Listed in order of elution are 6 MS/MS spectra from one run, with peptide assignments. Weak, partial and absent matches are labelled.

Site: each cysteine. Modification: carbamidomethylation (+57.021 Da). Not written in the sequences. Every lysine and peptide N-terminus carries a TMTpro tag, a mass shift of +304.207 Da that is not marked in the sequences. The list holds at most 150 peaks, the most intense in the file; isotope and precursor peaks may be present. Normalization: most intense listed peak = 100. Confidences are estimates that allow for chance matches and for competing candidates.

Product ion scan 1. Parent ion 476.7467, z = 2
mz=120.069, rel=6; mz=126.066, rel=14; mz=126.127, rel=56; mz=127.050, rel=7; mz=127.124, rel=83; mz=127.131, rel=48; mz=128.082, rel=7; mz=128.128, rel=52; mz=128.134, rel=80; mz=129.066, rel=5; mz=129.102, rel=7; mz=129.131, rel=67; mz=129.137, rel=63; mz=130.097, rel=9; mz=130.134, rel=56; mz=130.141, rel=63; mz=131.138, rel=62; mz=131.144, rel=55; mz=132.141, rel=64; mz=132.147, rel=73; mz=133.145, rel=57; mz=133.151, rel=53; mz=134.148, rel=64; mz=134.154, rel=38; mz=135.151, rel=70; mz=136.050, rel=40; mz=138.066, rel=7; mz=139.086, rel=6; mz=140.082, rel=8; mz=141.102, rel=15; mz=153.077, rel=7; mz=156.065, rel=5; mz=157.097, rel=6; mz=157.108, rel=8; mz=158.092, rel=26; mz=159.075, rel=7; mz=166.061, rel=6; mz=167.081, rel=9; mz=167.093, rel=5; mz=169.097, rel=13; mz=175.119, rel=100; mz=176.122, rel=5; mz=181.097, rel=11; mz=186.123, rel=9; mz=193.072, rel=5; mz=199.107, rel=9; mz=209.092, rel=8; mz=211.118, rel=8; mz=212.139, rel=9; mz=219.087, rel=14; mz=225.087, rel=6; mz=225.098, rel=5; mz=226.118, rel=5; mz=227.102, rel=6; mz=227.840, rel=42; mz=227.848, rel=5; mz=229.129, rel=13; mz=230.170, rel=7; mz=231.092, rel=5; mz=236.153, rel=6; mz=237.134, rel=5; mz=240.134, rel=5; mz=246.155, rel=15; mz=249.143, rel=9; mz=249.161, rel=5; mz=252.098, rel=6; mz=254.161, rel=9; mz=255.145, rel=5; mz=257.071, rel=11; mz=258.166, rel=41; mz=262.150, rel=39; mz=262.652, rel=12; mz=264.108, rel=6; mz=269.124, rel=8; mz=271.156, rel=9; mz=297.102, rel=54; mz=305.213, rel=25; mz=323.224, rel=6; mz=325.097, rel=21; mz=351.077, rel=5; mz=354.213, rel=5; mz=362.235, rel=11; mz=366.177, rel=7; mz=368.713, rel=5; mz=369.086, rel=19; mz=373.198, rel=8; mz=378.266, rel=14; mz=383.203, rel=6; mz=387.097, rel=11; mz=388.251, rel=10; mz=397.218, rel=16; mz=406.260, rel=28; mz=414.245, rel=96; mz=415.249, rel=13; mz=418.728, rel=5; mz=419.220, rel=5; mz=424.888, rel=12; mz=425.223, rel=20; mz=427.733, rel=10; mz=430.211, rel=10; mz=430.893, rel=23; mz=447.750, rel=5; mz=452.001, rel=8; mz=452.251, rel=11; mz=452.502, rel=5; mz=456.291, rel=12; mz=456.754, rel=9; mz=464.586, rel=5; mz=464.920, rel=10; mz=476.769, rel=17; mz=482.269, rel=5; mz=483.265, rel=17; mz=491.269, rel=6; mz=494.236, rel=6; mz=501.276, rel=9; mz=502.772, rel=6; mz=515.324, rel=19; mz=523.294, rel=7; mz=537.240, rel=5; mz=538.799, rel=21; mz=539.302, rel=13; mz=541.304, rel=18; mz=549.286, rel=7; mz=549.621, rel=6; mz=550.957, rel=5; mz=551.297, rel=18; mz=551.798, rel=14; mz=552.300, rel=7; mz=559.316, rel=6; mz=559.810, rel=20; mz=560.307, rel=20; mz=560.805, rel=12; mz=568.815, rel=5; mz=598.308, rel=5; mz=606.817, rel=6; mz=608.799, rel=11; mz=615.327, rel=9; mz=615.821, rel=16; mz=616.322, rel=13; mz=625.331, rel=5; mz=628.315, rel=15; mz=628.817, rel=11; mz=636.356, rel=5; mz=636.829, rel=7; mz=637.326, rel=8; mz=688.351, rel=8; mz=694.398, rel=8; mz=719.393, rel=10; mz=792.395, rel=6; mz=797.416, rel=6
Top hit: none found
Measured neutral mass: 951.479 Da

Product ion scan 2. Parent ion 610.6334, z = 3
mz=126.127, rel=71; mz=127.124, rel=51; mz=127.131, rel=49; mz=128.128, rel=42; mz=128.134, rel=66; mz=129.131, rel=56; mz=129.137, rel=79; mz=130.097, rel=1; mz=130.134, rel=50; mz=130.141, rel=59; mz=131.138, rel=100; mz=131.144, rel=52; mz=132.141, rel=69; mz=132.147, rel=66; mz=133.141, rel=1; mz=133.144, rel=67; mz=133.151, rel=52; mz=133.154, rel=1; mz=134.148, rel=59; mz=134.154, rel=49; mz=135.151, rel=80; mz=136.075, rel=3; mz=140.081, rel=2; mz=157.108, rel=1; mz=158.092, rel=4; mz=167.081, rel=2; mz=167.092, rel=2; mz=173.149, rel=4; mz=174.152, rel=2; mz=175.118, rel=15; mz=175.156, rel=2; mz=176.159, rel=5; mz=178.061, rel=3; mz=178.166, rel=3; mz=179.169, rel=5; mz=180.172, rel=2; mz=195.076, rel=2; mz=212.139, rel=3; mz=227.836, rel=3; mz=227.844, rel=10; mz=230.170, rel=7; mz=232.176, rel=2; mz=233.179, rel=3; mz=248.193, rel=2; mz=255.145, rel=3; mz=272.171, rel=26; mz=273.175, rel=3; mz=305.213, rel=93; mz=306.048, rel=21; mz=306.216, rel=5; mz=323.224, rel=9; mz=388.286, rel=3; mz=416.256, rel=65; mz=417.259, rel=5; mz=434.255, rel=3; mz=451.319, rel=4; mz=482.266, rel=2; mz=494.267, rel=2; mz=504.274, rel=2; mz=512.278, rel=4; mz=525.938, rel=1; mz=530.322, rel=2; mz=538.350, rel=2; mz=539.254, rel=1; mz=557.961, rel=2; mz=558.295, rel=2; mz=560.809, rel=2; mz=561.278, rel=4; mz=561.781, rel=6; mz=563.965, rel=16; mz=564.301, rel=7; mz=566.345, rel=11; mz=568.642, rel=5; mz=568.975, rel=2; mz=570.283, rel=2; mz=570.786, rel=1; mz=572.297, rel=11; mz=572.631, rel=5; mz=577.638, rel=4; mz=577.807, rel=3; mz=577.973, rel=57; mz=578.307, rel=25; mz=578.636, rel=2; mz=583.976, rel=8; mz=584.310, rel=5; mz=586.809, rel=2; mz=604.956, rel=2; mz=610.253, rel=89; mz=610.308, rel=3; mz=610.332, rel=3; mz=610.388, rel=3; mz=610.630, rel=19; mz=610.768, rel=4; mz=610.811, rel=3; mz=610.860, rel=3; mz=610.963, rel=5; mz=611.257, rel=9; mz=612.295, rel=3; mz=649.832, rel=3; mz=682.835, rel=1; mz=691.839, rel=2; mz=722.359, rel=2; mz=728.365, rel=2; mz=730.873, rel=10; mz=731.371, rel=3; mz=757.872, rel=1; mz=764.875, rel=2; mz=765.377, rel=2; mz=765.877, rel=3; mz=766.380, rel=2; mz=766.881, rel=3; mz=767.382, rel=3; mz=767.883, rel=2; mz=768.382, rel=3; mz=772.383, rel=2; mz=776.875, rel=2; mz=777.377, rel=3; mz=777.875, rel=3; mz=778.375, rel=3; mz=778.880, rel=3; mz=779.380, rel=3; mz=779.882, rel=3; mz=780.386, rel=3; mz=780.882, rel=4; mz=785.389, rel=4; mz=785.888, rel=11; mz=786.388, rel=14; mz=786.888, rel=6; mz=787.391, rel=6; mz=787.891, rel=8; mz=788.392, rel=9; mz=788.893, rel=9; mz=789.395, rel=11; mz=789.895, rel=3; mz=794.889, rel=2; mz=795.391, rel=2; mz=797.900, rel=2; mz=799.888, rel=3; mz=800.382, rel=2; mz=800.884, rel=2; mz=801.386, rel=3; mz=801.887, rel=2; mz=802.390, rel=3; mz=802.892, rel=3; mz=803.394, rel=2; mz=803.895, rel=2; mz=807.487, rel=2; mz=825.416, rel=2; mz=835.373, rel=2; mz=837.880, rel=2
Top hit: no peptide assigned
Measured neutral mass: 1828.878 Da

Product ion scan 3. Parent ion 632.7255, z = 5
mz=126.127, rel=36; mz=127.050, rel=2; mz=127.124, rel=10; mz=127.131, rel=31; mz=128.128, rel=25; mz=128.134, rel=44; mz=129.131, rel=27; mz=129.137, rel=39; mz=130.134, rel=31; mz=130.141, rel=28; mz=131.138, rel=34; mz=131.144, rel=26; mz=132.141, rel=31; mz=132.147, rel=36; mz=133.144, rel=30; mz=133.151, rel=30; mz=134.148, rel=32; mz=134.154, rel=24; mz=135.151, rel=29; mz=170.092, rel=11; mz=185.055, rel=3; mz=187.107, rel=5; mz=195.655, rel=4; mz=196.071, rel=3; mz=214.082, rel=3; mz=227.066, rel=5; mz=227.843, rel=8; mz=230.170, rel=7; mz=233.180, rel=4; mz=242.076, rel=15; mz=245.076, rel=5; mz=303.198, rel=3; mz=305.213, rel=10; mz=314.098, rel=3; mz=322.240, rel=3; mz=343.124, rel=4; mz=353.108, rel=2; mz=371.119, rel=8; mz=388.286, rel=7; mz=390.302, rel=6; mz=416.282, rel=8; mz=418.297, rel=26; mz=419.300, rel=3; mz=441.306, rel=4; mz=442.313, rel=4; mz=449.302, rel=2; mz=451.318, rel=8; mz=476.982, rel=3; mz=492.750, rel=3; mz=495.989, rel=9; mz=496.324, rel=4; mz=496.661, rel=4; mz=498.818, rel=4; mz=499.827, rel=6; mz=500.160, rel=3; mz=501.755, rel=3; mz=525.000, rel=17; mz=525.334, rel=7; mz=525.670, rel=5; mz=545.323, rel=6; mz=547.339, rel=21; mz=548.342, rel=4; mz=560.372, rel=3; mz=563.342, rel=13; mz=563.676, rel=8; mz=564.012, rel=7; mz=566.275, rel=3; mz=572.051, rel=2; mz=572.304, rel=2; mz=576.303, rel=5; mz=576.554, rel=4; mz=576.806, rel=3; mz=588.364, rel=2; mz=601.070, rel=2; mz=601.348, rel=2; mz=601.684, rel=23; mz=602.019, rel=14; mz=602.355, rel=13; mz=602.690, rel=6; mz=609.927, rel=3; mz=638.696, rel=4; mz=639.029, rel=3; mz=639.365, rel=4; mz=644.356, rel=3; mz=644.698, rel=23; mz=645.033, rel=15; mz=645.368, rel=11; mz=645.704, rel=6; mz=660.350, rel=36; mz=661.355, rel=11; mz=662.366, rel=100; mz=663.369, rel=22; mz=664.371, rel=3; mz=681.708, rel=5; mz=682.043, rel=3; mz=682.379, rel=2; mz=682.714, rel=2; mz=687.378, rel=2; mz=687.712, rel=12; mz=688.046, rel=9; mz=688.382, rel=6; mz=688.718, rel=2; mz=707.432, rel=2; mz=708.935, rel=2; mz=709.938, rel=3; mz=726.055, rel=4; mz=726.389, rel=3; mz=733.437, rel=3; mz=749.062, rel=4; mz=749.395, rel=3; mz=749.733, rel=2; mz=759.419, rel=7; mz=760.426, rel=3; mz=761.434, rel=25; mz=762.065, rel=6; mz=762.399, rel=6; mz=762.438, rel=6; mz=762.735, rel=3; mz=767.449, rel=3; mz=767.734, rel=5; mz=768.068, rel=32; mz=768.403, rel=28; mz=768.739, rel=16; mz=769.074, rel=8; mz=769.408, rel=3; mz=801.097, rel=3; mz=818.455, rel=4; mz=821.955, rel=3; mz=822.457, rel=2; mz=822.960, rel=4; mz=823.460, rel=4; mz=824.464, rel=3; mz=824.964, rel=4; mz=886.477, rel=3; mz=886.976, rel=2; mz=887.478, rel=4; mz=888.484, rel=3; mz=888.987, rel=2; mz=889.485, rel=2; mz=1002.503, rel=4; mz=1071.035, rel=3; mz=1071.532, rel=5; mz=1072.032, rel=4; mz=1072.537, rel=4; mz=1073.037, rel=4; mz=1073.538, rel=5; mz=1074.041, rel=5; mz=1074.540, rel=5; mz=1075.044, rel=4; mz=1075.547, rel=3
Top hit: unidentified
Measured neutral mass: 3158.591 Da

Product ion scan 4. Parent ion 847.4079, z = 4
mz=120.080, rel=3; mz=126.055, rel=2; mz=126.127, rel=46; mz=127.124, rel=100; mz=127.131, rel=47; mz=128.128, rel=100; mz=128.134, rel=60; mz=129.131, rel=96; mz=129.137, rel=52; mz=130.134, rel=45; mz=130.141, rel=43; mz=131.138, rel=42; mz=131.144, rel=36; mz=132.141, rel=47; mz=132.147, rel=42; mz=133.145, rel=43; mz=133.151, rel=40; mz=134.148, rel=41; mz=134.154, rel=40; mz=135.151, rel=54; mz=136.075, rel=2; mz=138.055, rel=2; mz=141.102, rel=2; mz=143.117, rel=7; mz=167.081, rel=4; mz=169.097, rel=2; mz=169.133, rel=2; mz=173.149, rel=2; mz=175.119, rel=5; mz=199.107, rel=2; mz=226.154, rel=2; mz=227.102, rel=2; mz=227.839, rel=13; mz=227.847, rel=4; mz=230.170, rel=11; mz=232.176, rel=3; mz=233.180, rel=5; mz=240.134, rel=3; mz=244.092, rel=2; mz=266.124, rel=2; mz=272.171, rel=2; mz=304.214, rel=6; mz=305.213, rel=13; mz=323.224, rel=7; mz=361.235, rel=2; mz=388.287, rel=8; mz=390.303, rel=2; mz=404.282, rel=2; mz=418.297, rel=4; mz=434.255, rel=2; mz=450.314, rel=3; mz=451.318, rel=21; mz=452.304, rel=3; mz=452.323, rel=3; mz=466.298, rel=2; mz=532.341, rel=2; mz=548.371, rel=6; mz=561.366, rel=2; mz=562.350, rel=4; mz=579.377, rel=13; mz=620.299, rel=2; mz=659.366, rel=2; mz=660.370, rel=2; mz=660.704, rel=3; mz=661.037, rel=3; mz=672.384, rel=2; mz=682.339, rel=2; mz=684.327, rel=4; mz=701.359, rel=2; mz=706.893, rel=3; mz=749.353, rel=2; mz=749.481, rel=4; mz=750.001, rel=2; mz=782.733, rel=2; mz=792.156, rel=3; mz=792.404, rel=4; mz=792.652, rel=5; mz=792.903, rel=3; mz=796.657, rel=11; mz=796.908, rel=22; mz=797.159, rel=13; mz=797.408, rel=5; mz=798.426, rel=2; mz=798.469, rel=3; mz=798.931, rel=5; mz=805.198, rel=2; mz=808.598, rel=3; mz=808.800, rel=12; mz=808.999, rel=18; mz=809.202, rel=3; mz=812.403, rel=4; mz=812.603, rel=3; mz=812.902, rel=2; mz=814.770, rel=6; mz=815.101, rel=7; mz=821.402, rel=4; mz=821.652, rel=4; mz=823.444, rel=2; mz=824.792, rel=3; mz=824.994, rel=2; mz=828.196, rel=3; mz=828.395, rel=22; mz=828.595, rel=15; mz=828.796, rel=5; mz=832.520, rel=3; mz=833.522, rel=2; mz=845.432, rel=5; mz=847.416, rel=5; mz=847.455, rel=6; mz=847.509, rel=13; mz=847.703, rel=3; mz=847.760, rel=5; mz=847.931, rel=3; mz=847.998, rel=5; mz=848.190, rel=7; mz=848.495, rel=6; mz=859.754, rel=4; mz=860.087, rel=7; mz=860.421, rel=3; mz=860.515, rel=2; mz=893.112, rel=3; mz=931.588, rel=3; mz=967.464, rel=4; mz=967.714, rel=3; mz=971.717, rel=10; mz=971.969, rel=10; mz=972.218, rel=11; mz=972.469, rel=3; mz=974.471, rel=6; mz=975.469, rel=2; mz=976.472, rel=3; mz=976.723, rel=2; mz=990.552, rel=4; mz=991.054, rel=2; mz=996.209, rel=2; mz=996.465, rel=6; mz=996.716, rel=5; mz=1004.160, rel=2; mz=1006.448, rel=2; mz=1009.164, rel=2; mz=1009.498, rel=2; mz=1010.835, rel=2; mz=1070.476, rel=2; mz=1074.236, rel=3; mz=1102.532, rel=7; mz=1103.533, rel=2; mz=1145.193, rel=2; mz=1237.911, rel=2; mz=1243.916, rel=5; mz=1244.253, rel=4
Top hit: unidentified
Measured neutral mass: 3385.602 Da

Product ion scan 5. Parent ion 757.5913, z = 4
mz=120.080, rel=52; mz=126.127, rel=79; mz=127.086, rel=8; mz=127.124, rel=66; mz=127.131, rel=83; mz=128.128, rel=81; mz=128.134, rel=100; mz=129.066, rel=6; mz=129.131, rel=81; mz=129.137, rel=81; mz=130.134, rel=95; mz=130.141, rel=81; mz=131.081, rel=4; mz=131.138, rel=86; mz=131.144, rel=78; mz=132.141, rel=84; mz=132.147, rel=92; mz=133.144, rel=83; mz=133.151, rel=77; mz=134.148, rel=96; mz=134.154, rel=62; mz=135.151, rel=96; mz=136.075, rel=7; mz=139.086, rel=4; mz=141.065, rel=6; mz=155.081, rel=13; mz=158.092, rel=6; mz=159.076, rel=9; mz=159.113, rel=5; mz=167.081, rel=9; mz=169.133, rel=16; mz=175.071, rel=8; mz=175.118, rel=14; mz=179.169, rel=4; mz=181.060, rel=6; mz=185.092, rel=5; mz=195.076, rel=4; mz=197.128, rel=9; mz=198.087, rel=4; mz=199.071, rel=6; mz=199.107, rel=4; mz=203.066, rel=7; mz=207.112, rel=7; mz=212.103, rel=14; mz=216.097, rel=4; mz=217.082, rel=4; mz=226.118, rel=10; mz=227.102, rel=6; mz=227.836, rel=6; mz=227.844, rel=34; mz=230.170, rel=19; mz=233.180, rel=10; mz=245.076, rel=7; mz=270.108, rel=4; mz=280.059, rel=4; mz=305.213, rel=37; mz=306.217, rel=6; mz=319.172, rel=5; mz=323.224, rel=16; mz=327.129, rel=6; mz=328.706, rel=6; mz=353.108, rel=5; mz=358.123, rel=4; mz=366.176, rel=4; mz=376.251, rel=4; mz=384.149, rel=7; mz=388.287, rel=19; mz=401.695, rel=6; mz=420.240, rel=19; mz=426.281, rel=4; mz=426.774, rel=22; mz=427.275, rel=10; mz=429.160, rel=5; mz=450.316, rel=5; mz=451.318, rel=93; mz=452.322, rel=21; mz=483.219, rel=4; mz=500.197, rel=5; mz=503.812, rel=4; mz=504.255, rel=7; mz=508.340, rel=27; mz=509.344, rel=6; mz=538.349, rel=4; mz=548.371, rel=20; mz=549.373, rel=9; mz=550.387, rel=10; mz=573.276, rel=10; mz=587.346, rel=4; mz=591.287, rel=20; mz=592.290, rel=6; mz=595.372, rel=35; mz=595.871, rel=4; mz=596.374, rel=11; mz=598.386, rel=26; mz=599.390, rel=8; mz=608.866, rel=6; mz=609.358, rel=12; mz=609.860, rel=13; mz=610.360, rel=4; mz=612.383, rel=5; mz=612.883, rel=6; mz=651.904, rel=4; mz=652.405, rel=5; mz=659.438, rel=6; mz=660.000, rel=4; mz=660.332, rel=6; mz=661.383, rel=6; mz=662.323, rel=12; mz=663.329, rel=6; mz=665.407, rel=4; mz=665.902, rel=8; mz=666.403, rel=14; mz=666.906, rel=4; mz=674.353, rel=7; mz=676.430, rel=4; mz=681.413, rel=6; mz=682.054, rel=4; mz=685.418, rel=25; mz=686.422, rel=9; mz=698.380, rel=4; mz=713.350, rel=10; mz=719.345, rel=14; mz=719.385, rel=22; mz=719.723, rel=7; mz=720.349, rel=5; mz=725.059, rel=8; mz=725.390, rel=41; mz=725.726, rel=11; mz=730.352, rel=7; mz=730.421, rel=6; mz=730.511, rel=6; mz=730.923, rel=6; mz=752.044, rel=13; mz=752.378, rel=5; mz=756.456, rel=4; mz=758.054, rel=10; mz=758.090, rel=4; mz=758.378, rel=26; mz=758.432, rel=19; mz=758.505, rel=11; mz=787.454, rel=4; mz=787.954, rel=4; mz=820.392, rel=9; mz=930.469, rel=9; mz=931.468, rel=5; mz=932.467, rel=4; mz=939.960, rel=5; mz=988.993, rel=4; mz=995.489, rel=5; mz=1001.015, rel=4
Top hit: no reliable match
Measured neutral mass: 3026.336 Da

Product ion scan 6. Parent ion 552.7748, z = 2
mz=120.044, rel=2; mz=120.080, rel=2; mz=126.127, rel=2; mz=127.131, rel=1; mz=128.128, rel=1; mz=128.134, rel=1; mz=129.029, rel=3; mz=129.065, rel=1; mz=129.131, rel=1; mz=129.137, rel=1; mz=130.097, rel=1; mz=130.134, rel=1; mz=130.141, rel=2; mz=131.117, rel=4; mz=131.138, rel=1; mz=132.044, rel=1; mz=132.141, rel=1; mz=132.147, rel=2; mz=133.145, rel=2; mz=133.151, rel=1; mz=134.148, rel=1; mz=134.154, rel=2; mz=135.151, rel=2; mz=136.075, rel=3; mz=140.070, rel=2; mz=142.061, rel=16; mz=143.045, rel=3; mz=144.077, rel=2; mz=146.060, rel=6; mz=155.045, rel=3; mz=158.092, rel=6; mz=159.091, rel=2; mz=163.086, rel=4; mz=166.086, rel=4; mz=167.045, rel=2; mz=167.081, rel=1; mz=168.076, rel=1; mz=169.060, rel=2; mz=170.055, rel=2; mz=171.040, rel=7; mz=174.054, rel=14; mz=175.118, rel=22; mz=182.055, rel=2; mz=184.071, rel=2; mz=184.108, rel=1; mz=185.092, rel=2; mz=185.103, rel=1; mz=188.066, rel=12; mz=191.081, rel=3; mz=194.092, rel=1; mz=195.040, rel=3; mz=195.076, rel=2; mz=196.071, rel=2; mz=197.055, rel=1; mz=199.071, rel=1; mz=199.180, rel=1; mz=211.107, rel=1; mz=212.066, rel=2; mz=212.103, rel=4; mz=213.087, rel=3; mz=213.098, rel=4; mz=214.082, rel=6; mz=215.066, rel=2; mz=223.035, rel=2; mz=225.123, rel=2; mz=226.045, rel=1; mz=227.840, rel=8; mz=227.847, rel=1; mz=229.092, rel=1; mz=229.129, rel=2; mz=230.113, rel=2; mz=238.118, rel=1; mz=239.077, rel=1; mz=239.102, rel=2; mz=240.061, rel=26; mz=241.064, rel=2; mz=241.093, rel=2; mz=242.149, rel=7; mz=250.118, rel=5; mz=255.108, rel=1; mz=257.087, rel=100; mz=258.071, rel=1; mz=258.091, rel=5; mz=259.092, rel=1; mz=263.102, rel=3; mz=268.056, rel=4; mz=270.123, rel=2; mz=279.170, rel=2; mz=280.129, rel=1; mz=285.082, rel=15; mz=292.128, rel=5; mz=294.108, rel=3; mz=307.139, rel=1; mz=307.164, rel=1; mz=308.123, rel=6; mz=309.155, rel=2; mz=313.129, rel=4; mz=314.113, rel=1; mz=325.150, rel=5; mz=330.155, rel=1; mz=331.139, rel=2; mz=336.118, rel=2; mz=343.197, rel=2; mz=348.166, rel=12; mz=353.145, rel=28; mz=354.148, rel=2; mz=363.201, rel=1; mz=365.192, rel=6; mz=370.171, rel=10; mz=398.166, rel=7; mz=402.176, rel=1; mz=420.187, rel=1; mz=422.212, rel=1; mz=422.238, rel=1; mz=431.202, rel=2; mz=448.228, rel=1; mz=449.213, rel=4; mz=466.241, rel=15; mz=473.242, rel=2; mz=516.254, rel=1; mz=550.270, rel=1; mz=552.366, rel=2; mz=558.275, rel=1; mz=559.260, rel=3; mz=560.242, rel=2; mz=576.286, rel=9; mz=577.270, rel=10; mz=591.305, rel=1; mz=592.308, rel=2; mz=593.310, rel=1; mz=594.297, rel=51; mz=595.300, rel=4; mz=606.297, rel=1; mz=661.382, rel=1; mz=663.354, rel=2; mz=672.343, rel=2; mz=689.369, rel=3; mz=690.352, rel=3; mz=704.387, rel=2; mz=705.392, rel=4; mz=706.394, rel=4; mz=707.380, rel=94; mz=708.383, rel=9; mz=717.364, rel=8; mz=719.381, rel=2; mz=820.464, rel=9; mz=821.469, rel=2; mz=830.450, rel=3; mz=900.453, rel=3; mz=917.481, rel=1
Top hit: unidentified
Measured neutral mass: 1103.535 Da

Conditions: Sample origin: Homo sapiens. The sample: method: TMTpro 18-plex, Orbitrap HCD MS2. For digestion, trypsin was used. Spectra were acquired by HCD fragmentation.